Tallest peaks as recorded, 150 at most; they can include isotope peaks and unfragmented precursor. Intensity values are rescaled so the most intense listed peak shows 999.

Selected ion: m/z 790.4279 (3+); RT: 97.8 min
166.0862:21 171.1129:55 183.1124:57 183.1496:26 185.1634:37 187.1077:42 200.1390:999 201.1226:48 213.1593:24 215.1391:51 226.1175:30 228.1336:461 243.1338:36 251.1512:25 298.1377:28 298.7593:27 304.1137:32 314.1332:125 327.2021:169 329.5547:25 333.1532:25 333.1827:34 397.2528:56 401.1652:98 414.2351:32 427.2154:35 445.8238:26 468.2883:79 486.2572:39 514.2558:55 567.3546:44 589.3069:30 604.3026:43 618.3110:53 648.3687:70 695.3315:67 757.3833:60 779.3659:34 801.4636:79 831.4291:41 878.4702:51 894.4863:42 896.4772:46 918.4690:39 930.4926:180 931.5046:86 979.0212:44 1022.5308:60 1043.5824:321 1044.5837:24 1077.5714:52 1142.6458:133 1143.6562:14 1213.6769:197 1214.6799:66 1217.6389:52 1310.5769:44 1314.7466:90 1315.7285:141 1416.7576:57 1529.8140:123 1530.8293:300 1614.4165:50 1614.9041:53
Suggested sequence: NIVSPTDINTTAVIEYAVAHLK
Estimated probability: 99%
Modified residues: none | Elemental formula: C106H173N27O34 | Monoisotopic mass: 2368.2638 Da | Error: -0.8 ppm | Intensity explained: 64% | Cleavage: one end was not made by the enzyme | Order taken from the database: N1-I2, P5-I8, N9-T10, Y16-A17, H20-K22
Explained peaks: 171.1129 -> AV internal; 185.1634 -> IV-CO internal; 187.1077 -> VS internal; 200.1390 -> a(2); 213.1593 -> IV internal; 215.1391 -> IE-CO internal; 228.1336 -> b(2); 243.1338 -> IE internal; 314.1332 -> PTD internal; 327.2021 -> b(3); 397.2528 -> y(3); 401.1652 -> SPTD internal; 414.2351 -> b(4); 427.2154 -> PTDI internal; 468.2883 -> y(4); 567.3546 -> y(5); 801.4636 -> y(7); 930.4926 -> y(8); 1043.5824 -> y(9); 1044.5837 -> y(9) isotope; 1142.6458 -> y(10); 1143.6562 -> y(10) isotope; 1213.6769 -> y(11); 1214.6799 -> y(11) isotope; 1314.7466 -> y(12); 1529.8140 -> y(14)

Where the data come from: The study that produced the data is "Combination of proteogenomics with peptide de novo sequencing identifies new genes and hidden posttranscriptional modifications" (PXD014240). Sampled organism(s): Sordaria macrospora. Experimental condition: strain: R19027 (wild type); genotype: wild type; genome: PRJNA391581; material: mycelium; time: 7 days; medium: BMM liquid medium; method: trypsin digestion, pH 8. The proteins had been digested by trypsin.